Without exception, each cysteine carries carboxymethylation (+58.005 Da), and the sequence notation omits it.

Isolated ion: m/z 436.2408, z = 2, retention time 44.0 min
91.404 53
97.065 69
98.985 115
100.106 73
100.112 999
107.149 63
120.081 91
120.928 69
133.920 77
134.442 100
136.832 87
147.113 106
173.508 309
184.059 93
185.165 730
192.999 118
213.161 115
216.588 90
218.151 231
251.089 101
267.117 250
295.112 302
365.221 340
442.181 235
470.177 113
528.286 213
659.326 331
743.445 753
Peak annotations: 147.113: y(1); 218.151: y(2); 365.221: y(3); 528.286: y(4); 659.326: y(5); 213.161: b(2); 185.165: a(2); 442.181: internal MYF; 120.081: immonium F
Best match: VIMYFAK [confident]
Modified residues: none
Matched intensity: 38%
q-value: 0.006
Neutral mass: 870.467 Da
Order not fixed by the main ion series: V1-I2

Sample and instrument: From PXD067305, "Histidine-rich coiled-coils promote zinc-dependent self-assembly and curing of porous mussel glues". The sample analysed here came from Mytilus edulis. The digesting enzyme was trypsin. The instrument in this experiment was Orbitrap Fusion.